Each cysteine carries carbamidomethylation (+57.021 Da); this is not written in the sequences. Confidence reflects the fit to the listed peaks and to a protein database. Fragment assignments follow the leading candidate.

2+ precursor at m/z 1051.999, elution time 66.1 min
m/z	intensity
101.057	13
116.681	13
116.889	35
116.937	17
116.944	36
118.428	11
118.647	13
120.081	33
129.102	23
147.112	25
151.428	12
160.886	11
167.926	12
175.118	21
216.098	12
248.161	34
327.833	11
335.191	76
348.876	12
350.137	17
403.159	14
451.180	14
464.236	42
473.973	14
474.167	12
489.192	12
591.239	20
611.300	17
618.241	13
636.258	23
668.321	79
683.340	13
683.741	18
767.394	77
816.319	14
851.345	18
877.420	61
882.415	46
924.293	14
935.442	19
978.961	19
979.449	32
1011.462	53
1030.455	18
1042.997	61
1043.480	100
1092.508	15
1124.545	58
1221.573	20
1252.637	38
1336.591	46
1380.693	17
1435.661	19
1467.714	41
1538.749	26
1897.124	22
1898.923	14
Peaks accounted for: 147.112 [y(1)] | 248.161 [y(2)] | 335.191 [y(3)] | 464.236 [y(4)] | 611.300 [y(5)] | 668.321 [y(6)] | 767.394 [y(7)] | 882.415 [y(8)] | 1011.462 [y(9)] | 1124.545 [y(10)] | 1252.637 [y(11)] | 1380.693 [y(12)] | 1467.714 [y(13)] | 1538.749 [y(14)] | 877.420 [y(16)++] | 350.137 [b(3)] | 451.180 [b(4)] | 636.258 [b(6)] | 851.345 [b(8)] | 979.449 [b(9)] | 1221.573 [b(11)] | 1336.591 [b(12)] | 1435.661 [b(13)] | 978.961 [b(18)++] | 129.102 [y(1)-H2O] | 618.241 [b(6)-H2O] | 1042.997 [parent-H2O++] | 1043.480 [parent-NH3++] | 216.098 [int(TN)] | 120.081 [F immonium]
Top hit: FSDTNASQKLEDVGFESTK
Match confidence: 99%
Modifications: none | Bonds covered: 16 of 18 | Taxon: Marchantia polymorpha

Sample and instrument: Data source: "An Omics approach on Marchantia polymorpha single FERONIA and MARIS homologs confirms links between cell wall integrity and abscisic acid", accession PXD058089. Biological source: Marchantia polymorpha. Recorded for this sample: run type: fraction series; material: thallus with rhizoids; pooled conditions: Tak-1, Tak-2, Mpfer-1, Mpmri-1; extract: strong cation exchange fractionation; fraction: SCX fraction 7. Proteolysis was carried out with trypsin. Spectra from Q Exactive Plus, fragmentation method HCD.